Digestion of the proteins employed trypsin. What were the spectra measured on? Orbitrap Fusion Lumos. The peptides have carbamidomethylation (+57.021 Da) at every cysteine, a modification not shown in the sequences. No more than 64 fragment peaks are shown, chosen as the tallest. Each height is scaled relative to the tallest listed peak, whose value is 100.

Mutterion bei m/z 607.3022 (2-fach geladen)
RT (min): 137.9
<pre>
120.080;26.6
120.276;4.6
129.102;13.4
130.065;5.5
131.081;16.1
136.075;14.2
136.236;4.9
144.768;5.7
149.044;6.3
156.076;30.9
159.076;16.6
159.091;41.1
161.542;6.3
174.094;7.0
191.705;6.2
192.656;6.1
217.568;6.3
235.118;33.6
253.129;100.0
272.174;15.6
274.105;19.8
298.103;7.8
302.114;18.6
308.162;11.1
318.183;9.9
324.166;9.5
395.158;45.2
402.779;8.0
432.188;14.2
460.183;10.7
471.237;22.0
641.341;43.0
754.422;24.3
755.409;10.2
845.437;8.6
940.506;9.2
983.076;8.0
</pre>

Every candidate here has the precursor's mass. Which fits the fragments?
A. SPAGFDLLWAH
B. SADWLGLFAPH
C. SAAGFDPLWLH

SADWLGLFAPH, labeled B. Counting the matched b and y ions gives 1 for A, 10 for B and 2 for C.

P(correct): 99%
Annotation:
- 156.08: y1 +H
- 253.13: y2 +P
- 324.17: y3 +A
- 471.24: y4 +F
- 641.34: y6 +GL
- 754.42: y7 +L
- 940.51: y8 +W
- 159.08: b2 +SA
- 274.11: b3 +D
- 460.18: b4 +W
- 235.12: y2-H2O
- 131.08: a2
- 432.19: a4
- 302.11: DW internal
- 318.18: GLF internal
- 120.08: immonium F
- 159.09: immonium W